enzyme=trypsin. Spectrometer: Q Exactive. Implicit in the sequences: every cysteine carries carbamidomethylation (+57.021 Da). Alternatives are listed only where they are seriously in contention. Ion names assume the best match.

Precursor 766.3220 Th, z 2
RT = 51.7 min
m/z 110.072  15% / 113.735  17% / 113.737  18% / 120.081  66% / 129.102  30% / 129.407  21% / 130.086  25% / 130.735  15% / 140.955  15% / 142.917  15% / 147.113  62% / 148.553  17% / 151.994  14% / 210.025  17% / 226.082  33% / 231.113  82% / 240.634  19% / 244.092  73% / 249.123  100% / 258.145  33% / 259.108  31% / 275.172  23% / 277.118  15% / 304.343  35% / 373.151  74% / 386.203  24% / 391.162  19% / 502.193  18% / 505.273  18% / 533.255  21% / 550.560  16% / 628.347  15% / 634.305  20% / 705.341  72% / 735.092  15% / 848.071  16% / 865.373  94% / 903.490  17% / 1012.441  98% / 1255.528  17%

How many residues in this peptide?
12 residues.

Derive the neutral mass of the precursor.
Using (m/z − 1.00728) × 2, the mass is 1530.629 Da.

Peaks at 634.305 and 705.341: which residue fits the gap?
Gap: 71.036 | Match: alanine (A) | Residue mass: 71.037

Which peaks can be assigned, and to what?
120.081  imm(F)
129.102  y1-H2O
130.086  y1-NH3
147.113  y1
226.082  int. NE-H2O
244.092  int. NE
249.123  a2
258.145  y2-NH3
259.108  b2-H2O
275.172  y2
277.118  b2
373.151  b3-H2O
386.203  y3-H2O
391.162  b3
502.193  b4-H2O
533.255  y4
634.305  y5
705.341  y6
865.373  y7
1012.441  y8
1255.528  y10

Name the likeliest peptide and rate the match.
1) EFNEFCATEEQK - 99%